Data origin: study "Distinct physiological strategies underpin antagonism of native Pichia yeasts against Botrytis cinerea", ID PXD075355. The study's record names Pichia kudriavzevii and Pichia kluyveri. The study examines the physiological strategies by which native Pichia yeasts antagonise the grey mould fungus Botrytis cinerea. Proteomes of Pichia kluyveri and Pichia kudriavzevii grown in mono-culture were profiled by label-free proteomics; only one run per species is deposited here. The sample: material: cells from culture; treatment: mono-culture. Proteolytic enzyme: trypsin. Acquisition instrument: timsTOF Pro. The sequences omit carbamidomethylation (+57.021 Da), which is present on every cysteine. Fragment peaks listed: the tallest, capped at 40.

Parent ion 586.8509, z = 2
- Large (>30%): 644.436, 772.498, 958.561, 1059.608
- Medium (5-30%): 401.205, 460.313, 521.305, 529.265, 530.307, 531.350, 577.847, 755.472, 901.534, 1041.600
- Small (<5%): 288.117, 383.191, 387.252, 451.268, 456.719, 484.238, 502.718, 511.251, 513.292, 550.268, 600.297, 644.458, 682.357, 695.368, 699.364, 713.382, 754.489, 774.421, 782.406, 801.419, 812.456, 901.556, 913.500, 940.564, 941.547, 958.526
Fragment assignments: 460.313 -> y4+, 531.350 -> y5+, 644.436 -> y6+, 772.498 -> y7+, 901.534 -> y8+, 451.268 -> y8++, 958.561 -> y9+, 1059.608 -> y10+, 530.307 -> y10++, 401.205 -> b4+, 529.265 -> b5+, 713.382 -> b7+, 913.500 -> b9+, 754.489 -> y7-H2O+, 755.472 -> y7-NH3+, 1041.600 -> y10-H2O+, 521.305 -> y10-H2O++, 383.191 -> b4-H2O+, 511.251 -> b5-H2O+, 695.368 -> b7-H2O+, 782.406 -> b8-H2O+, 577.847 -> precursor-H2O++, 288.117 -> int(TGE)
Proposed peptide: LTGEQLASLIK
Posterior probability: 99%
Organism: Pichia kudriavzevii
Precursor neutral mass: 1171.687 Da